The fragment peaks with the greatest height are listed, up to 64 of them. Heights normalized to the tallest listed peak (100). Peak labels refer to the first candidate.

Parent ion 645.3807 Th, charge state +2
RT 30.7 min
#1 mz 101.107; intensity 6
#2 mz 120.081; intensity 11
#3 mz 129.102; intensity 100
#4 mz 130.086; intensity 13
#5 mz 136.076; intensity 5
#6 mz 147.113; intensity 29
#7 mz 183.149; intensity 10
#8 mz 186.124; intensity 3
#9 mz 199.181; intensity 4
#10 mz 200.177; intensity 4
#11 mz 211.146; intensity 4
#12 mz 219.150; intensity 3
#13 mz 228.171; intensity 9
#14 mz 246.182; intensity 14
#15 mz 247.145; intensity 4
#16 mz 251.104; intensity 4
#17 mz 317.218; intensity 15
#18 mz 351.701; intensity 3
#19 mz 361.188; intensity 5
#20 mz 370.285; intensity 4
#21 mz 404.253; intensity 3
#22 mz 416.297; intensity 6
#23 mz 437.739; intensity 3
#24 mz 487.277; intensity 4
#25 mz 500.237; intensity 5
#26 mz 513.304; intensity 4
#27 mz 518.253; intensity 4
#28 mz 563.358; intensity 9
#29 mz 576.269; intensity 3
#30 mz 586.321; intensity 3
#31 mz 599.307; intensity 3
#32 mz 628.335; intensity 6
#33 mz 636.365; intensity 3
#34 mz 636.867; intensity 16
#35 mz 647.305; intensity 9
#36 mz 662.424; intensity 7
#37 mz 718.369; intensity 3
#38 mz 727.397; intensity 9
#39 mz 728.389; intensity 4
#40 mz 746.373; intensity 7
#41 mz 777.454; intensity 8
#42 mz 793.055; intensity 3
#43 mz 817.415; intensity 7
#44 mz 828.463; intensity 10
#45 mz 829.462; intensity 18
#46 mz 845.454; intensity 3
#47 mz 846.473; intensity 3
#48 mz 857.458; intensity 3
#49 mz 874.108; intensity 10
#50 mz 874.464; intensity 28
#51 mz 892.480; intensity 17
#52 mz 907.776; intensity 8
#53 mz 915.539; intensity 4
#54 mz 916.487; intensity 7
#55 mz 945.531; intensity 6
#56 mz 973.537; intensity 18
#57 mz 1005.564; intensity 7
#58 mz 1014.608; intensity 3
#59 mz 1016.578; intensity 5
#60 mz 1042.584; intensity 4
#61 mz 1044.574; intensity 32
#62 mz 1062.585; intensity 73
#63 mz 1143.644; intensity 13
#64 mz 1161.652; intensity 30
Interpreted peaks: 147.113 y1, 246.182 y2, 317.218 y3, 563.358 y5, 662.424 y6, 777.454 y7, 892.480 y8, 1005.564 y9, 1062.585 y10, 1161.652 y11, 228.171 b2, 513.304 b5, 628.335 b6, 727.397 b7, 874.464 b8, 437.739 b8 2+, 973.537 b9, 487.277 b9 2+, 1044.574 b10, 1143.644 b11, 129.102 y1-H2O, 130.086 y1-NH3, 211.146 b2-NH3, 101.107 a1, 200.177 a2, 846.473 a8, 1016.578 a10, 636.867 precursor-NH3 2+, 219.150 int. VF-CO, 247.145 int. VF, 120.081 imm(F)
Peptide call: KVGLDDVFVAVK
ID confidence: near certain, 99%
Monoisotopic mass: 1288.7391 Da; Precursor error: +6.0 ppm; Organism: Cellulophaga lytica; Precursor neutral mass: 1288.747 Da; Order not shown by the fragments: none

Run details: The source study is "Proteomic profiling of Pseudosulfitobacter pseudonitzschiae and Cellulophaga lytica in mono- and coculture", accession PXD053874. Organisms in this study: Cellulophaga lytica and Pseudosulfitobacter pseudonitzschiae. Experimental condition: material: cells from agar colonies; medium: RMAR agar (1.2% agar). Cleaved with trypsin. The spectra come from Orbitrap Exploris 480, and fragmentation was by HCD.